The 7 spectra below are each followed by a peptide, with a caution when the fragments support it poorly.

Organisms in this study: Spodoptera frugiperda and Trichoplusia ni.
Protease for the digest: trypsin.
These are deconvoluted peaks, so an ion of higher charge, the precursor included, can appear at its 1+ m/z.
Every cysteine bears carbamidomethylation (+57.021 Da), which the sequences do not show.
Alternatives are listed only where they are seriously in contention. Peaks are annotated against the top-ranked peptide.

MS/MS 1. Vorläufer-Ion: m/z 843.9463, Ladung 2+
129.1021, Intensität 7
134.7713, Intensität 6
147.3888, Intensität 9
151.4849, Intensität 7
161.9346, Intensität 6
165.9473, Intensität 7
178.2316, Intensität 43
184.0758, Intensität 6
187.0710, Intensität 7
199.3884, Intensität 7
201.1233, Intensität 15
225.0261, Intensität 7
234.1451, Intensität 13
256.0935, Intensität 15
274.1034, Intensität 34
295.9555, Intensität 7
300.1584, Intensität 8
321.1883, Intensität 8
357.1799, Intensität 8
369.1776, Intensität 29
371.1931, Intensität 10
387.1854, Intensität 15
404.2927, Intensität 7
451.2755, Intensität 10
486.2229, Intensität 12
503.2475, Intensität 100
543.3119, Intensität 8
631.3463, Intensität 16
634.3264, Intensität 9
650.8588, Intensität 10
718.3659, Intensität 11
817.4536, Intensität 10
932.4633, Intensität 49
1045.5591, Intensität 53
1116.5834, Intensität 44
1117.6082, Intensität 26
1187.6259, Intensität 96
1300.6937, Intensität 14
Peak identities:
y1-18: 129.10
b2: 187.07
int SL: 201.12
y2: 234.15
b3-18: 256.09
b3: 274.10
b4-18: 369.18
int AAID: 371.19
b4: 387.19
y5-17: 486.22
y5: 503.25
y6: 631.35
y13^2: 650.86
y7: 718.37
y8: 817.45
y9: 932.46
y10: 1045.56
y11: 1116.58
y12: 1187.63
y13: 1300.69
Best candidate: GESLLAAIDVSKPGN[Deamidated]SK
Reliability: 0.95

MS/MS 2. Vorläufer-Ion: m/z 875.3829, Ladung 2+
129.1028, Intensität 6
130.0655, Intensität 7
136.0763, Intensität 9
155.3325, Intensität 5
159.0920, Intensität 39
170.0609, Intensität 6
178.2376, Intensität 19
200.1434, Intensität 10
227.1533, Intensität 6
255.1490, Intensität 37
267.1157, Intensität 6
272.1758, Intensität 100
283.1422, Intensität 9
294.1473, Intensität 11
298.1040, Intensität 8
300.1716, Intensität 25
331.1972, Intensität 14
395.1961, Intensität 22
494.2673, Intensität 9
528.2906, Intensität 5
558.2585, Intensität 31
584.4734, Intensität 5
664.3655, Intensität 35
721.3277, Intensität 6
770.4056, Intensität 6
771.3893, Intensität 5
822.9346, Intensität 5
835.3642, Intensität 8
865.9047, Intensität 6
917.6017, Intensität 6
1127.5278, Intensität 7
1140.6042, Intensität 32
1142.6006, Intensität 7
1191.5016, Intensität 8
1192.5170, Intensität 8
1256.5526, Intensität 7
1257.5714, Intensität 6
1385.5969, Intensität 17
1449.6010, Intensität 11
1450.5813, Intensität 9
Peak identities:
y1-18: 129.10
immonium Y: 136.08
immonium W: 159.09
a2: 272.18
y2: 294.15
b2: 300.17
y3-64: 331.20
y3: 395.20
b4: 558.26
y5: 721.33
y6: 835.36
b9: 1191.50
y10-64: 1256.55
y11-64: 1385.60
y11: 1449.60
Best candidate: WLEENNQNYYTM[Oxidation]K isolated at M+1
Reliability: 0.98

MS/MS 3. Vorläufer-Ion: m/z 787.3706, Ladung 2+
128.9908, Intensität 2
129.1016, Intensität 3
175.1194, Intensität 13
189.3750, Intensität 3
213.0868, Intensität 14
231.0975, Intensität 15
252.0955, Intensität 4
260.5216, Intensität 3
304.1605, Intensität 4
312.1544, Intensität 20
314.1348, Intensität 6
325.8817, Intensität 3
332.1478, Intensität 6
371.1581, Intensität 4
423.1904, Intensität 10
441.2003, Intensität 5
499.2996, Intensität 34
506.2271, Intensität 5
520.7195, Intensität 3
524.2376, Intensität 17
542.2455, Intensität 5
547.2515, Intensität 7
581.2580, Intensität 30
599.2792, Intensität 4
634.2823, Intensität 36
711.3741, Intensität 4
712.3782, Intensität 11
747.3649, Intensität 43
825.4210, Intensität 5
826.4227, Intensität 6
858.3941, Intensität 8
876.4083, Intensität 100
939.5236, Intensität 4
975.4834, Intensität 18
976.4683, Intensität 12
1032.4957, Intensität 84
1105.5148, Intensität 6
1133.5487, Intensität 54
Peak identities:
y1: 175.12
int TE-18: 213.09
int TE: 231.10
y2: 304.16
b3: 312.15
int TET-18: 314.13
int TET: 332.15
b4-18: 423.19
b4: 441.20
b5-18: 524.24
b5: 542.25
y4: 547.25
b6-18: 581.26
y5: 634.28
y6: 747.36
y7-18: 858.39
y7: 876.41
y8: 975.48
y9: 1032.50
y10: 1133.55
Best candidate: [Glu->pyro-Glu]-EVTETGVELSNEER
Reliability: 0.70

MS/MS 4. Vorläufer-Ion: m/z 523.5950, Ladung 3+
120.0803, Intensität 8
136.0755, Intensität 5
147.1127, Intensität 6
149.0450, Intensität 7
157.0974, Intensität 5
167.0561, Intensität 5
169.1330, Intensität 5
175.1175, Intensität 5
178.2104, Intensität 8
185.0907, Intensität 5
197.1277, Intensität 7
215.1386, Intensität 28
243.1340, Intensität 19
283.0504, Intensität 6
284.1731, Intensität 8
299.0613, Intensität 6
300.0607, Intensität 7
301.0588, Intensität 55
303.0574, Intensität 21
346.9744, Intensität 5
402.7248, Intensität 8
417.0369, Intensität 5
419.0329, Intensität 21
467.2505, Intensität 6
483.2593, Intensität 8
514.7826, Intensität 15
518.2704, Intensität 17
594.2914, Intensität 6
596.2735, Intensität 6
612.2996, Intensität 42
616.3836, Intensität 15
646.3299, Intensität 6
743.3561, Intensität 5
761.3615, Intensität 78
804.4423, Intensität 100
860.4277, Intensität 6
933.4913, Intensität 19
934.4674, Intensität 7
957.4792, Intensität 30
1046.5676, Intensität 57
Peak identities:
immonium F: 120.08
y1: 147.11
a2: 157.10
b2: 185.09
y2: 284.17
b5: 483.26
y4: 518.27
b6-18: 594.29
b6: 612.30
y5: 646.33
y6-18: 743.36
y6: 761.36
y7: 860.43
y8: 957.48
Best candidate: SPLNAEPVN[Deamidated]QSFHK
Reliability: 0.98

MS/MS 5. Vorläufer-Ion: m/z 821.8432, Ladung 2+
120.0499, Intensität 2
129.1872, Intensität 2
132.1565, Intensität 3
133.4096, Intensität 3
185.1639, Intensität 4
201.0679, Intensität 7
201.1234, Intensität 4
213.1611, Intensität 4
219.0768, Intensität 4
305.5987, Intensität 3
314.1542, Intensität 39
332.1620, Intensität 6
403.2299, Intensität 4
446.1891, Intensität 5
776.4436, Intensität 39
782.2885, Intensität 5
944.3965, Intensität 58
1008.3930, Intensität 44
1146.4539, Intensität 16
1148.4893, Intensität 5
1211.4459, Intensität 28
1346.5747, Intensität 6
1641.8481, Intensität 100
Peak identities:
b2-18: 201.07
b2: 219.08
b3-18: 314.15
b3: 332.16
y6: 782.29
y8-64: 944.40
y8: 1008.39
y10-64: 1146.45
Best candidate: MSLVSDPEDSEEM[Oxidation]R isolated at M+2
Reliability: 0.65

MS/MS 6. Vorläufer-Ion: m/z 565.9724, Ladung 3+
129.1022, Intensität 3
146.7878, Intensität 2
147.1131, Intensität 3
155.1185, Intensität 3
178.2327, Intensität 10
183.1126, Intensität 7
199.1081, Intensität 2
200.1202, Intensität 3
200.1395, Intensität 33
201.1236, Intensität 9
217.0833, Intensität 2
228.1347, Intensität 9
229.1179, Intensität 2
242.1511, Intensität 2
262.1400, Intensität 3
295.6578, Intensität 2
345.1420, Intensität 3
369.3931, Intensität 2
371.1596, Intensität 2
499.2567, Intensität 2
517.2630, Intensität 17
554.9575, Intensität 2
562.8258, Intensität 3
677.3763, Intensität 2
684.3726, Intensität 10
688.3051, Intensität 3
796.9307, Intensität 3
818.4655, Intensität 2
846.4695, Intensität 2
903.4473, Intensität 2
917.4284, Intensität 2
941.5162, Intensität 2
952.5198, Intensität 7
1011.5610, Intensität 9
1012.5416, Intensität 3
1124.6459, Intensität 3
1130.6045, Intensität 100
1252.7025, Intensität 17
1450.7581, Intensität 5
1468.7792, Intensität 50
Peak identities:
y1-18: 129.10
y1: 147.11
a2: 200.14
int TN[Deamidated]: 217.08
b2: 228.13
int GAI: 242.15
y2: 262.14
int TN[Deamidated]GA: 345.14
int PGTD: 371.16
y5-18: 499.26
y5: 517.26
y11^2: 562.83
y14^2: 684.37
y10: 1011.56
y11: 1124.65
y13: 1252.70
y15-18: 1450.76
y15: 1468.78
Best candidate: NLTN[Deamidated]GAIAGRPIPGTDK
Reliability: 0.40

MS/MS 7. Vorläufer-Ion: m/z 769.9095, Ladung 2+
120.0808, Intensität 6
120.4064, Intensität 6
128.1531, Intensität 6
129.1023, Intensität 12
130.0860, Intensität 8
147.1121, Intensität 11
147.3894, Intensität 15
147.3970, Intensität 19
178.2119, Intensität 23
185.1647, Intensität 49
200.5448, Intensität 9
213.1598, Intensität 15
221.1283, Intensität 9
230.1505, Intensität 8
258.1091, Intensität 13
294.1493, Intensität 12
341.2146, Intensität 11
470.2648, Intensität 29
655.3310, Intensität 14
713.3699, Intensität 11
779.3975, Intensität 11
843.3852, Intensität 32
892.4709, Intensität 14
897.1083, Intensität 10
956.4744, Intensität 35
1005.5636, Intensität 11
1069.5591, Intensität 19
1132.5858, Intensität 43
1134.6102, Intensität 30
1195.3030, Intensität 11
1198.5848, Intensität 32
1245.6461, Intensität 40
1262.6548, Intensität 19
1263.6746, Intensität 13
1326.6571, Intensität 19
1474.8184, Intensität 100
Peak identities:
y1-18: 129.10
y1-17: 130.09
y1: 147.11
a2: 185.16
b2: 213.16
y2-64: 230.15
int QE: 258.11
y2: 294.15
b3: 341.21
b4: 470.26
y11-17^2: 655.33
y12^2: 713.37
y7: 843.39
y8-64: 892.47
y8: 956.47
y9-64: 1005.56
y9: 1069.56
b10: 1132.59
y10: 1198.58
b11: 1245.65
y11-64: 1262.65
y11: 1326.66
Best candidate: IVQEILTSPELM[Oxidation]K, carrying a sodium ion in place of a proton (+21.982 Da) at an undetermined site
Reliability: 0.90